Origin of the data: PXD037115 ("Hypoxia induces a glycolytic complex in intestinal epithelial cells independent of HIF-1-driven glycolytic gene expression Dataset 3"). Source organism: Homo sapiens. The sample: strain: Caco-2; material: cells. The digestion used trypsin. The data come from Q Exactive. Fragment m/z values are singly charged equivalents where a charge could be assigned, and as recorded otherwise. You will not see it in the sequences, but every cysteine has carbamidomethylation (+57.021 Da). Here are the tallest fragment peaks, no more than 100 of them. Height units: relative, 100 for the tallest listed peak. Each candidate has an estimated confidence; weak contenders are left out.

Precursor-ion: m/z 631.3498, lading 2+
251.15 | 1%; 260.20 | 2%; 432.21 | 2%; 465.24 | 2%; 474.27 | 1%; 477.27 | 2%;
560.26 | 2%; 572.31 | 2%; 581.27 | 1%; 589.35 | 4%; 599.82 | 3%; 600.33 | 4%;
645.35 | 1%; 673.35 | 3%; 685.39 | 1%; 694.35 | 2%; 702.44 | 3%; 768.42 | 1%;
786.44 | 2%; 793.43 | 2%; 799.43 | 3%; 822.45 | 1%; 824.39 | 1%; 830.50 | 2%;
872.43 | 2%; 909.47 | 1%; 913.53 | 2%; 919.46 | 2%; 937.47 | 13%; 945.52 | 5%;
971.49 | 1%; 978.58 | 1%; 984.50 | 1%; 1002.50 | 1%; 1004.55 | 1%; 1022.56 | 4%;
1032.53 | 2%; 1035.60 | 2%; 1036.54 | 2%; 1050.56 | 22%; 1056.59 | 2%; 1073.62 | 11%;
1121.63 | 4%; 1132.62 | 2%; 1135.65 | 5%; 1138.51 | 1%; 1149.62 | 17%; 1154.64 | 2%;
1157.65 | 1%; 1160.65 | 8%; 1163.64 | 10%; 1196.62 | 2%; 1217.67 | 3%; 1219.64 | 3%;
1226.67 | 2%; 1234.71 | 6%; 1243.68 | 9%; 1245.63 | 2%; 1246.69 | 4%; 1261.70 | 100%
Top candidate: TSKDQLISELK
Reliability: 0.99
Mods: none
Error: -5.9 ppm
Share of listed intensity explained: 50%
Bond coverage: 8 of 10
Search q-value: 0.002
Source protein: Golgin subfamily A member 3 (GOLGA3, Q08378)
Protein positions: 860-870
Protein's organism: Homo sapiens
Precursor neutral mass: 1260.685 Da
Peptide ends: one end was not made by the enzyme
Peak labels:
  260.20 y2
  432.21 b4
  560.26 b5
  572.31 y10-17^2
  589.35 y5
  645.35 a6
  673.35 b6
  702.44 y6
  768.42 b7-18
  786.44 b7
  830.50 y7
  945.52 y8
  984.50 b9-18
  1002.50 b9
  1056.59 y9-17
  1073.62 y9
  1160.65 y10
  1261.70 p